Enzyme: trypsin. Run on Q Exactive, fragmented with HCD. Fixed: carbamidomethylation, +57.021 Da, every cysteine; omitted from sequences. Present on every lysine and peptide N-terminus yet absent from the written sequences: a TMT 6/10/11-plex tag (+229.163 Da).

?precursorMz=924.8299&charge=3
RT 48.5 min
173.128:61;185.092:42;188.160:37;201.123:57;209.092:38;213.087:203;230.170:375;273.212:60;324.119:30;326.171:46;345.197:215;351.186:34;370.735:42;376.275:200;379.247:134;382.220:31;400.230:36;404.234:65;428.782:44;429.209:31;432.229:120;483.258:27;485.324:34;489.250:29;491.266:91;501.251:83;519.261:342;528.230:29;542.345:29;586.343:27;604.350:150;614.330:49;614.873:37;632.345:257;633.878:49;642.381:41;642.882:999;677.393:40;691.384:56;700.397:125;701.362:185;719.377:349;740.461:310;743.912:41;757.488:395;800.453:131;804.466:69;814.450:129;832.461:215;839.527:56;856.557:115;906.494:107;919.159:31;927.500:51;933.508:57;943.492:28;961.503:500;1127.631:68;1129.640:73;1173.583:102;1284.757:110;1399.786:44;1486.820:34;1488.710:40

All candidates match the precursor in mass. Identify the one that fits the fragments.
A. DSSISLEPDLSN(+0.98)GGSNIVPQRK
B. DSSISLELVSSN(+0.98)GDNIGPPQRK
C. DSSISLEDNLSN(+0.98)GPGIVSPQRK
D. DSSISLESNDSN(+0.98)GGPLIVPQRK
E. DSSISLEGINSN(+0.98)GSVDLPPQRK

Best fit: A
b and y ions matched to peaks: 23 for A, 12 for B, 12 for C, 15 for D and 12 for E.

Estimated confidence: 99%
Assignments:
173.128: int SI-CO
185.092: int PD-CO
201.123: int SI
213.087: int PD
230.170: intact tag
326.171: int PDL
345.197: b1+
370.735: y4-NH3++
376.275: y1+
379.247: y4++
382.220: int PQR
404.234: a2+
428.782: y5++
432.229: b2+
485.324: y6++
491.266: a3+
501.251: b3-H2O+
519.261: b3+
528.230: int PDLSN(+0.98)
542.345: y7++
604.350: a4+
614.330: b4-H2O+
632.345: b4+
633.878: y10-H2O++
642.882: y10++
691.384: y11-H2O++
700.397: y11++
701.362: b5-H2O+
719.377: b5+
740.461: y4-NH3+
743.912: y12++
757.488: y4+
800.453: y13++
804.466: a6+
814.450: b6-H2O+
832.461: b6+
839.527: y5-NH3+
856.557: y5+
906.494: y15++
919.159: prec-NH3+++
933.508: a7+
943.492: b7-H2O+
961.503: b7+
1173.583: b9+
1284.757: y10+
1399.786: y11+
1486.820: y12+